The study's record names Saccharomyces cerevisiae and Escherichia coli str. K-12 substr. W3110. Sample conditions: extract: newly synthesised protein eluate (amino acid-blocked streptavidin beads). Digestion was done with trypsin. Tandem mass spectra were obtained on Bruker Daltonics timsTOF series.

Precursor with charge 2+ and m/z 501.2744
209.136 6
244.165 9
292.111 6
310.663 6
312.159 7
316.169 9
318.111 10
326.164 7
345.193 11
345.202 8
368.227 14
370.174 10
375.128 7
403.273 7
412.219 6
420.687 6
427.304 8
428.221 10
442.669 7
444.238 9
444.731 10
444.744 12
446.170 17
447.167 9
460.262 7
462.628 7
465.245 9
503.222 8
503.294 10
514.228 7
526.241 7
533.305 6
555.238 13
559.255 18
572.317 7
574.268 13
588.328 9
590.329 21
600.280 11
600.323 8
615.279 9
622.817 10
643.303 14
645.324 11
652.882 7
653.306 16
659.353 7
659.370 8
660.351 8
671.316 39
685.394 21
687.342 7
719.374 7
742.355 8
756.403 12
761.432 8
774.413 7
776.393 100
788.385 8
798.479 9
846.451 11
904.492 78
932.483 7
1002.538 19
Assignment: PKGEGMAIAK
Confidence: very high
Next best: none
Formula: C43H76N12O13S
Monoisotopic mass: 1000.5376 Da
Precursor error: -3.3 ppm
Cleavages seen: 8 of 9
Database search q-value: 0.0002
Peak assignments: 316.169 MAI internal, 318.111 EGM internal, 412.219 b4, 428.221 b9++, 444.238 y9-NH3++, 533.305 y5, 590.329 y6, 600.280 b6, 653.306 b7-H2O, 671.316 b7, 719.374 y7, 776.393 y8, 904.492 y9